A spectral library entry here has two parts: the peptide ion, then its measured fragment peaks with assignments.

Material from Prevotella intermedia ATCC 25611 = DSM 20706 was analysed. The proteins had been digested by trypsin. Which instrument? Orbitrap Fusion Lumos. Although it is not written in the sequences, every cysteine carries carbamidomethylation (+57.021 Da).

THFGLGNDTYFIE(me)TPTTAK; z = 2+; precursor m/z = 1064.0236
[147.112:6] (y1)
[167.092:7]
[175.118:10]
[178.245:16]
[195.087:8]
[222.087:6]
[228.134:10] (internal-GLG)
[239.113:41] (b2)
[274.186:7]
[293.113:9]
[317.109:7]
[347.228:10]
[386.182:16] (b3)
[392.181:28]
[443.203:6] (b4)
[460.312:30]
[505.265:34] (internal-FIE(me)T)
[517.297:35] (y5)
[527.210:7] (internal-DTYF)
[530.218:7]
[544.240:7]
[559.381:10]
[576.340:8]
[581.254:7]
[588.300:6]
[588.348:11]
[598.282:9]
[604.333:29]
[618.347:20] (y6)
[626.274:8]
[643.303:8]
[672.466:7]
[687.371:14]
[703.375:11]
[705.383:8]
[717.418:10]
[719.396:7]
[761.404:11] (y7)
[786.436:7]
[800.454:16]
[816.459:12]
[818.468:7]
[874.490:6] (y8)
[899.523:6]
[926.429:12]
[930.498:30]
[1021.555:7] (y9)
[1045.627:9]
[1061.538:22]
[1106.493:6] (b10)
[1148.571:100]
[1247.637:15]
[1253.556:7] (b11)
[1268.584:9]
[1285.672:6] (y11)
[1361.679:12]
[1399.623:8]
[1476.710:7]
[1486.653:41]
[1563.737:11]
[1585.726:6]
[1742.868:7]
[1790.870:11]
[1888.944:7] (y17)
Estimated confidence: strong, 90%

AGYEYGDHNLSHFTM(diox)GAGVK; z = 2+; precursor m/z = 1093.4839
[106.292:15]
[108.244:12]
[125.423:14]
[127.079:15]
[129.102:14] (y1-H2O)
[133.855:17]
[136.075:98] (immonium Y)
[136.977:16]
[144.771:17]
[147.112:35] (y1)
[158.770:20]
[199.687:20]
[209.902:21]
[217.750:18]
[252.109:23] (internal-HN)
[272.754:19]
[292.129:49] (b3)
[322.108:20] (internal-TM(diox)G)
[356.713:20]
[374.237:24] (y4)
[393.176:23] (a4)
[421.172:52] (b4)
[431.259:37] (y5)
[450.656:24]
[500.382:22]
[594.291:47] (y6)
[628.736:27]
[695.339:84] (y7)
[715.848:48] (y13 2+)
[735.306:21]
[749.589:23]
[814.335:26]
[842.407:34] (y8)
[843.412:36] (y8 M+1)
[865.354:26]
[883.400:77] (y16 2+)
[893.333:26] (b8)
[894.351:26]
[906.856:26] (b16 2+)
[907.371:24]
[962.381:31] (b18-NH3 2+)
[970.896:91] (b18 2+)
[979.466:71] (y9)
[1007.387:31] (b9)
[1008.376:39]
[1066.499:100] (y10)
[1084.974:40] (precursor-NH3 2+)
[1120.465:36] (b10)
[1179.586:42] (y11)
[1180.575:26]
[1207.499:32] (b11)
[1293.630:61] (y12)
[1430.666:43] (y13)
[1431.685:48]
[1602.739:46] (y15)
Estimated confidence: strong, 90%